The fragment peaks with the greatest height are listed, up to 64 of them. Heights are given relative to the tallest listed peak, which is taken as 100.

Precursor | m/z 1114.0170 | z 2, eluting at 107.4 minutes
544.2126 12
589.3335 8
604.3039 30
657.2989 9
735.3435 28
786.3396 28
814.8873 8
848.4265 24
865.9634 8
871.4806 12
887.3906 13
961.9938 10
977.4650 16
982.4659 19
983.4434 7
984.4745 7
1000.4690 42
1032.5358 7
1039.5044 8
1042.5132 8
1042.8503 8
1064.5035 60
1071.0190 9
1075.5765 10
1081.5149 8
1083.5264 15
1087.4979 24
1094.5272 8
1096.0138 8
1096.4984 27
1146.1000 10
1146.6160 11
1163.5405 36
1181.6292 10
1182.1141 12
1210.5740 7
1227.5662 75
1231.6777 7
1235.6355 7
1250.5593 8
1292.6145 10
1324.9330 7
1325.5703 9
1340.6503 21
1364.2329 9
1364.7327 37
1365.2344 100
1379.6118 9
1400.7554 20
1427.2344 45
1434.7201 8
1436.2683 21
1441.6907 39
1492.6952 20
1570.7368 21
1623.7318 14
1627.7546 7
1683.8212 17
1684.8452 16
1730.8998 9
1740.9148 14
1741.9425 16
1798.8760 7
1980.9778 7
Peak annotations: 604.3039 (y5+), 735.3435 (y6+ +M), 848.4265 (y7+ +L), 977.4650 (y8+ +E), 1064.5035 (y9+ +S), 1227.5662 (y10+ +Y), 1340.6503 (y11+ +L), 1441.6907 (y12+ +T), 1570.7368 (y13+ +E), 1683.8212 (y14+ +L), 544.2126 (b5+), 657.2989 (b6+ +L), 786.3396 (b7+ +E), 887.3906 (b8+ +T), 1000.4690 (b9+ +L), 1163.5405 (b10+ +Y), 1250.5593 (b11+ +S), 1379.6118 (b12+ +E), 1492.6952 (b13+ +L), 1623.7318 (b14+ +M), 982.4659 (b9-H2O+)
Best match: SHGFDLETLYSELMTQAER
ID confidence: 0.99
Mods: none
Elemental formula: C96H147N25O34S
Monoisotopic mass: 2226.0263 Da
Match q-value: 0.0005

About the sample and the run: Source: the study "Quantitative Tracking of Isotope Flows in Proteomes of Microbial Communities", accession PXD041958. Sample conditions: organism: acid mine drainage microbial community; material: biofilm; time: time point 0; setting: laboratory bioreactor, 40 °C, aerobic. Digestion protease: trypsin. The mass spectrometer used was LTQ Orbitrap Velos, with CID as the fragmentation method.